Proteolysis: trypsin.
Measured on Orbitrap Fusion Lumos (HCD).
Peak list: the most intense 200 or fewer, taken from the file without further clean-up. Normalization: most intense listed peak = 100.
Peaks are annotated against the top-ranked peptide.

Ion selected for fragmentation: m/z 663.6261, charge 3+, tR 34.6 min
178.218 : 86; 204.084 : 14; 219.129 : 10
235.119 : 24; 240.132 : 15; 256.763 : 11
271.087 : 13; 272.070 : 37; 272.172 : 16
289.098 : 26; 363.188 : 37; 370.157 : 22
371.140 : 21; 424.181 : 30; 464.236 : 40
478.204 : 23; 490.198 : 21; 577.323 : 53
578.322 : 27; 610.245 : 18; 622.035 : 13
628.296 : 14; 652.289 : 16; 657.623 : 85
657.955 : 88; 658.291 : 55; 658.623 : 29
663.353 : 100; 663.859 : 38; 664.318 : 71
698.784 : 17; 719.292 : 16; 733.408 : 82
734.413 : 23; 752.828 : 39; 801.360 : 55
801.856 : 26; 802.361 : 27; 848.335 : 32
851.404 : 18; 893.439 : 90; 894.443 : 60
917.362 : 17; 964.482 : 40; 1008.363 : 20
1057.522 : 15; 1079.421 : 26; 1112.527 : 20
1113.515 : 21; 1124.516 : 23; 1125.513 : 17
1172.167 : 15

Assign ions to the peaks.
363.188,y3+ +SEK
464.236,y4+ +T
577.323,y5+ +L
733.408,y7+ +GV
893.439,y8+ +C(+57.02)
964.482,y9+ +A
1124.516,y10+ +C(+57.02)
752.828,y13++ +HDQ
801.360,y14++ +P
289.098,b2+ +QC(+57.02)
271.087,b2-H2O+
272.070,b2-NH3+
370.157,b3-H2O+
371.140,b3-NH3+
719.292,b6-H2O+
848.335,b7-NH3+
424.181,b7-H2O++
1008.363,b8-NH3+
1079.421,b9-NH3+
657.623,prec-H2O+++
235.119,int(PH)
478.204,int(PHDQ)
578.322,y5+ isotope
657.955,prec-H2O+++ isotope
658.291,prec-H2O+++ 2nd isotope
658.623,prec-H2O+++ 3rd isotope
734.413,y7+ isotope
801.856,y14++ isotope
802.361,y14++ 2nd isotope
894.443,y8+ isotope
1125.513,y10+ isotope

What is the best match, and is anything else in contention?
1. QC(+57.02)VPHDQC(+57.02)AC(+57.02)GVLTSEK | 99%

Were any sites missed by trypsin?
No missed cleavages.

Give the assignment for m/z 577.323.
You are looking at y5+ at m/z 577.323, which corresponds to the last 5 residues (LTSEK), charge 1+.

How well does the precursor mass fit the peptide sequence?
The calculated value is m/z 663.6256, and the resulting error is +0.7 ppm.